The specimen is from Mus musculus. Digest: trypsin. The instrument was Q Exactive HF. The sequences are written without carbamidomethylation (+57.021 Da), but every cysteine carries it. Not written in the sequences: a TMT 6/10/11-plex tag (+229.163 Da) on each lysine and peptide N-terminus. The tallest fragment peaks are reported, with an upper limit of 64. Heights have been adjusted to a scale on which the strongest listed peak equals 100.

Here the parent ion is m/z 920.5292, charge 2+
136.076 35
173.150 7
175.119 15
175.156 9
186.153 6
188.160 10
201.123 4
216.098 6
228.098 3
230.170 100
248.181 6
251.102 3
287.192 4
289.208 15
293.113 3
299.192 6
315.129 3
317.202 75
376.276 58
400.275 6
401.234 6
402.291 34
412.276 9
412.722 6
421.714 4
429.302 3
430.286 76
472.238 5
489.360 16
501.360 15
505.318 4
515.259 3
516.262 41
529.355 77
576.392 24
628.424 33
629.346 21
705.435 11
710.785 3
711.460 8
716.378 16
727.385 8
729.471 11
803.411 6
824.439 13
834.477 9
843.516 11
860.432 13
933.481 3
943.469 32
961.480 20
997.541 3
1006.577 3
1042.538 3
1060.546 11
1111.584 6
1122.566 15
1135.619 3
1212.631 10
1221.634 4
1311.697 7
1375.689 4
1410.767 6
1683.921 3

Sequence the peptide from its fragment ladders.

Given a precursor m/z of 920.5292 and a charge of 2+, the neutral mass equals 1839.044 Da.

y ions read from the C-terminal end; the starting point is water plus a proton (19.018):
y1 376.276: +357.258 = K(+229.16)
y2 489.360: +113.084 = L/I
y3 576.392: +87.032 = S
y4 705.435: +129.043 = E
y5 834.477: +129.042 = E
y6 997.541: +163.064 = Y
y7 1111.584: +114.043 = N
y8 1212.631: +101.047 = T
y9 1311.697: +99.066 = V
y10 1410.767: +99.070 = V
Subtract the last y ion from the whole peptide (MH+): 429.28 = a gap that fits L/I + S, or T + V, after taking off the terminal +229.16 (order open)

b ions read from the N-terminal end; the starting point is a proton (1.007):
b1 317.202: +316.195 = S with the terminal +229.16
b2 430.286: +113.084 = L/I
b3 529.355: +99.069 = V
b4 628.424: +99.069 = V
b5 729.471: +101.047 = T
b6 843.516: +114.045 = N
b7 1006.577: +163.061 = Y
b8 1135.619: +129.042 = E

SIVVTNYEESIK, calculated mass 1839.040 Da, is the peptide that was matched. Note that the steps do not separate L from I.

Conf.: very strong, 99%
Fragment assignments: 136.076 is Y immonium, 201.123 is internal VT, 216.098 is internal TN, 230.170 is tag ion, 289.208 is a1, 293.113 is internal YE, 317.202 is b1, 376.276 is y1, 402.291 is a2, 412.276 is b2-18, 430.286 is b2, 489.360 is y2, 501.360 is a3, 529.355 is b3, 576.392 is y3, 628.424 is b4, 705.435 is y4, 711.460 is b5-18, 729.471 is b5, 834.477 is y5, 843.516 is b6, 997.541 is y6, 1006.577 is b7, 1111.584 is y7, 1135.619 is b8, 1212.631 is y8, 1311.697 is y9, 1410.767 is y10